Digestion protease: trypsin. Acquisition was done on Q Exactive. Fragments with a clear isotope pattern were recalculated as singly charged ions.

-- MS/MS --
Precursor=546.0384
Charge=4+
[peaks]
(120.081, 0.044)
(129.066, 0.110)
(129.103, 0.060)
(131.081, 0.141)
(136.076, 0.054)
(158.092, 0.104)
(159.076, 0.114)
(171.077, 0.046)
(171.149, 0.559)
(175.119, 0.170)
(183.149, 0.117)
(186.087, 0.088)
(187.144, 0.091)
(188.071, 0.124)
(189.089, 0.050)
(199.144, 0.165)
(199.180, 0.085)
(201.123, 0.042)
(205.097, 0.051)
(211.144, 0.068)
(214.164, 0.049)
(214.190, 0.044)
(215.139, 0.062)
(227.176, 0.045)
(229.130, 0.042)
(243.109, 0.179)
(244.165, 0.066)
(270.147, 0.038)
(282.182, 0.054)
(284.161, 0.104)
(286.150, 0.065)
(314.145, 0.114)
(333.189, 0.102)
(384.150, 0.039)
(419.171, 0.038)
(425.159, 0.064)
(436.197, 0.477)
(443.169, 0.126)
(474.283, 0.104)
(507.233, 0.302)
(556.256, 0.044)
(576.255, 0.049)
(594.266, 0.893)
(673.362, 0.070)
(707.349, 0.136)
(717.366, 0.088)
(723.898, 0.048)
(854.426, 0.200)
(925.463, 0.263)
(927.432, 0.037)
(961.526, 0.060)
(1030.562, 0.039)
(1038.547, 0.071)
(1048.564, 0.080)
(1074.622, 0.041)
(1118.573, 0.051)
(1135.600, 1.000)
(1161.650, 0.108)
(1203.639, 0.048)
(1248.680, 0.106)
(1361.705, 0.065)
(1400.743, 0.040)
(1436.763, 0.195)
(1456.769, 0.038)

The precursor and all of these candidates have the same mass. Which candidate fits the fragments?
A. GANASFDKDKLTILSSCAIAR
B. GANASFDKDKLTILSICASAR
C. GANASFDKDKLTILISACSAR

Candidate C, GANASFDKDKLTILISACSAR. Match counts for b and y ions: 6 for A, 8 for B and 10 for C.

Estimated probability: 99%
Peak identities:
* 175.119 = y1
* 333.189 = y3
* 436.197 = y4
* 507.233 = y5
* 594.266 = y6
* 707.349 = y7
* 129.066 = b2
* 243.109 = b3
* 314.145 = b4
* 1361.705 = b13
* 158.092 = y1-NH3
* 229.130 = y2-NH3
* 419.171 = y4-NH3
* 576.255 = y6-H2O
* 384.150 = b5-NH3
* 1456.769 = b14-H2O
* 286.150 = a4
* 120.081 = Imm-F